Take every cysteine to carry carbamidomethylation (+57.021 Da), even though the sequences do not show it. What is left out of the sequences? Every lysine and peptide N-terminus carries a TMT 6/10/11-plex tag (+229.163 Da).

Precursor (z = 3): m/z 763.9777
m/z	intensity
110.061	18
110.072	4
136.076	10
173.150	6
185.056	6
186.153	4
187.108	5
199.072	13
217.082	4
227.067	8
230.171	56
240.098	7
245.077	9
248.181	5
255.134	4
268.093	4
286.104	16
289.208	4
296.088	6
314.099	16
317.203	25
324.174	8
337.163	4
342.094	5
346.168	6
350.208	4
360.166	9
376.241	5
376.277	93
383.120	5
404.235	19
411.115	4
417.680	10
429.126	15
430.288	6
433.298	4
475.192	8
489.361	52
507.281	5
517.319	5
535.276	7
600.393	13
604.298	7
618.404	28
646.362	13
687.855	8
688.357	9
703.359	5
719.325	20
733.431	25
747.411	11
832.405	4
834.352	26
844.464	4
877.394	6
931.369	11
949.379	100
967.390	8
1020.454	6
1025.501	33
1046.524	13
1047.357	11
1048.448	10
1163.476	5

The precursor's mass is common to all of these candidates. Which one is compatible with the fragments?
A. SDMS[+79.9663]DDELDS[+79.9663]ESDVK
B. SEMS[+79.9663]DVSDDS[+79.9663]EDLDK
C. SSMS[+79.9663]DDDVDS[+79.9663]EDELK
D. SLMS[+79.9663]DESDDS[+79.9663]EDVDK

C (SSMS[+79.9663]DDDVDS[+79.9663]EDELK). The b and y ion matches total 2 for A, 2 for B, 8 for C and 3 for D.

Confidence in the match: secure, 99%
Ion assignments: 376.28 (y1); 489.36 (y2); 618.40 (y3); 733.43 (y4); 317.20 (b1); 404.24 (b2); 535.28 (b3); 1047.36 (b7); 600.39 (y3-H2O); 844.46 (y5-H2O); 1046.52 (y7-H3PO4); 604.30 (b4-H3PO4); 719.33 (b5-H3PO4); 834.35 (b6-H3PO4); 949.38 (b7-H3PO4); 1048.45 (b8-H3PO4); 1163.48 (b9-H3PO4); 289.21 (a1); 376.24 (a2); 507.28 (a3); 217.08 (ED-CO internal); 227.07 (ED-H2O internal); 245.08 (ED internal); 230.17 (whole tag)